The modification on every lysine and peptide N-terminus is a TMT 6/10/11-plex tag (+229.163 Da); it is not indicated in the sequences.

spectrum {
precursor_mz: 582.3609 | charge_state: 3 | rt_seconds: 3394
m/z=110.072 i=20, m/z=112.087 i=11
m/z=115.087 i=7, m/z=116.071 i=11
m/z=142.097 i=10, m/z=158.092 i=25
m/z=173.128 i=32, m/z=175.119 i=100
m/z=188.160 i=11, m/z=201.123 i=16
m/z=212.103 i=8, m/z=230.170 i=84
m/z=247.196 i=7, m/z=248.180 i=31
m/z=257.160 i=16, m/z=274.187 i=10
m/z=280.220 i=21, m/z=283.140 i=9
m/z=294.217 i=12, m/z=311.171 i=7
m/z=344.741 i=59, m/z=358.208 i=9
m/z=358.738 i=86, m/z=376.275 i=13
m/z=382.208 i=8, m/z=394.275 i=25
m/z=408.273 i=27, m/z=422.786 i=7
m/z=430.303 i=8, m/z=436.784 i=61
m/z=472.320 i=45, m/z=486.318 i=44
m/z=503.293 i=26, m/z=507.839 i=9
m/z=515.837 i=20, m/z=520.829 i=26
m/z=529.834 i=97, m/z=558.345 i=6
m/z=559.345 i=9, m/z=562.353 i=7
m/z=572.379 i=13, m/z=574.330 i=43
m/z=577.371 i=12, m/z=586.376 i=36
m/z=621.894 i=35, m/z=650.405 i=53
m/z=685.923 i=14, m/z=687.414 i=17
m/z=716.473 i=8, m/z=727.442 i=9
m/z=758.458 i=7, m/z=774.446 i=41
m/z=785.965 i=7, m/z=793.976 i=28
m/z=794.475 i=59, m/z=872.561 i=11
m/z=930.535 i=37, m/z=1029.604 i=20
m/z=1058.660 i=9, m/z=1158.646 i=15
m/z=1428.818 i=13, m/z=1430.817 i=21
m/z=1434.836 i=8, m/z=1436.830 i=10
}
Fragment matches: 175.119 = y1 | 274.187 = y2 | 503.293 = y5 | 574.330 = y6 | 687.414 = y7 | 774.446 = y8 | 930.535 = y10 | 1029.604 = y11 | 1158.646 = y12 | 294.217 = b1^2 | 716.473 = b2 | 358.738 = b2^2 | 408.273 = b3^2 | 872.561 = b4 | 436.784 = b4^2 | 486.318 = b5^2 | 1058.660 = b6 | 529.834 = b6^2 | 586.376 = b7^2 | 621.894 = b8^2 | 650.405 = b9^2 | 685.923 = b10^2 | 158.092 = y1-NH3 | 257.160 = y2-NH3 | 358.208 = y3-NH3 | 520.829 = b6-H2O^2 | 577.371 = b7-H2O^2 | 727.442 = b11-H2O^2 | 173.128 = int SI-CO | 201.123 = int SI | 112.087 = imm R-NH3 | 230.170 = cleaved tag
Call: KEVGVSIAGATVR [firm, 99%]
Chemical formula: C71[13C]8H139N19[15N]2O22
Monoisotopic mass: 1744.0613 Da
Matched intensity: 67%
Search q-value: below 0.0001
Protein match: Titin (TTN, A0A5F5PKC5)
Position in protein: 759-771
Taxon: Equus caballus
Order not shown by the fragments: none

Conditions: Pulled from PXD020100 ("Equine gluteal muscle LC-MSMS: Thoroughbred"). Material from Equus caballus was analysed. Proteolytic enzyme: trypsin. Measured on Q Exactive HF.